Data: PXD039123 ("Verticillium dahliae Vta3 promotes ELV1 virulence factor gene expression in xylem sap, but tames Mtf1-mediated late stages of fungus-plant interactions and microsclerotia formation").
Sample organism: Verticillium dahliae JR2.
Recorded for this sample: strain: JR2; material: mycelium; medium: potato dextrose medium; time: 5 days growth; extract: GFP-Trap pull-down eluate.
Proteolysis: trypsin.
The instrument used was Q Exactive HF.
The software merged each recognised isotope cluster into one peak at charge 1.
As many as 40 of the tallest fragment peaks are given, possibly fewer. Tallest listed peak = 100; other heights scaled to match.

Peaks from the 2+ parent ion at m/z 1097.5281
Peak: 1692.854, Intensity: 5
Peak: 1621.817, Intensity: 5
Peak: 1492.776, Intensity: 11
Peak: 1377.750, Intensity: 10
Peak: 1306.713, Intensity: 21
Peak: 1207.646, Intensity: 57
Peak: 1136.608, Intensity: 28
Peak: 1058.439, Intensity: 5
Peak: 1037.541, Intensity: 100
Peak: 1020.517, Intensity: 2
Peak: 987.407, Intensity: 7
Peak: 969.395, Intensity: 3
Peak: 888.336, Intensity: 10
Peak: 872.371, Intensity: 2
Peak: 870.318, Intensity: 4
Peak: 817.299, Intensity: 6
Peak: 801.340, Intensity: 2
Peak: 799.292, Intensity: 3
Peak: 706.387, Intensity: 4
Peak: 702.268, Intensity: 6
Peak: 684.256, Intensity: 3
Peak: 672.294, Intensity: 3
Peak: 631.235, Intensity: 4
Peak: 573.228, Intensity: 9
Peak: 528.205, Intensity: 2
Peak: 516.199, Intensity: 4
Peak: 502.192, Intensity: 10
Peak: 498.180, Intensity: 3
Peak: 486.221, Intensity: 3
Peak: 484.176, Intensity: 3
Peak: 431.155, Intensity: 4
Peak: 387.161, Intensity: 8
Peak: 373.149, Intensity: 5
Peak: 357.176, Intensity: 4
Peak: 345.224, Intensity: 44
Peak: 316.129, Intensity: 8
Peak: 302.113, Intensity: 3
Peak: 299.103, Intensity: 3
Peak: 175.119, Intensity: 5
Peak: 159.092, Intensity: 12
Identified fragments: 175.12 y1 +R; 345.22 y3 +GI; 706.39 y6 +FVD; 1037.54 y9 +PAY; 1136.61 y10 +V; 1207.65 y11 +A; 1306.71 y12 +V; 1377.75 y13 +A; 1492.78 y14 +D; 1621.82 y15 +E; 1692.85 y16 +A; 373.15 b3 +ADW; 502.19 b4 +E; 573.23 b5 +A; 702.27 b6 +E; 817.30 b7 +D; 888.34 b8 +A; 987.41 b9 +V; 1058.44 b10 +A; 1020.52 y9-NH3; 484.18 b4-H2O; 684.26 b6-H2O; 799.29 b7-H2O; 870.32 b8-H2O; 969.40 b9-H2O; 302.11 DW internal; 316.13 WE internal; 357.18 DAVA internal; 431.16 DWE internal; 159.09 imm W
Peptide: ADWEAEDAVAVPAYFVDGIR
Est. probability: 0.99
Monoisotopic mass: 2193.0378 Da | Share of listed intensity explained: 92% | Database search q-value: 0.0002 | Source protein: 4-nitrophenylphosphatase (BJF96_g9198, A0AA44WEC1)